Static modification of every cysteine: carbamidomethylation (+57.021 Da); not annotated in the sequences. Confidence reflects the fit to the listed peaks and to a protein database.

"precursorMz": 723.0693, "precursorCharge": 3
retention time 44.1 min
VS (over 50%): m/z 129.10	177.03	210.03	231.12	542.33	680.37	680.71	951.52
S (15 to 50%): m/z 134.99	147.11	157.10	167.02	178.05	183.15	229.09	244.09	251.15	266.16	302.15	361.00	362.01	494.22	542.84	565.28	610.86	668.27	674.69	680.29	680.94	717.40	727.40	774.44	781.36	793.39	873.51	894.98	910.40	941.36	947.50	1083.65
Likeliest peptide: KHLEINPDHPIVETLRQK (prob. 0.90)
Mods: none
Elemental formula: C96H159N29O28
Calculated mass: 2166.1909 Da
Mass error: -2.2 ppm
Source protein: Heat shock protein HSP 90-beta (HSP90AB1, P08238)
Protein positions: 624-641
Organism: Homo sapiens
Assignments: 147.11 y1, 774.44 y6, 873.51 y7, 1083.65 y9, 542.33 y9^2+, 610.86 y10^2+, 894.98 y15^2+, 951.52 y16^2+, 680.37 y17^3+, 266.16 b2, 947.50 b8, 129.10 y1-H2O, 717.40 precursor-NH3^3+, 680.71 y17^3+ 13C

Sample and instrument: The specimen is from Homo sapiens. Peptides were produced with trypsin as the protease. The peptide ions were fragmented by HCD.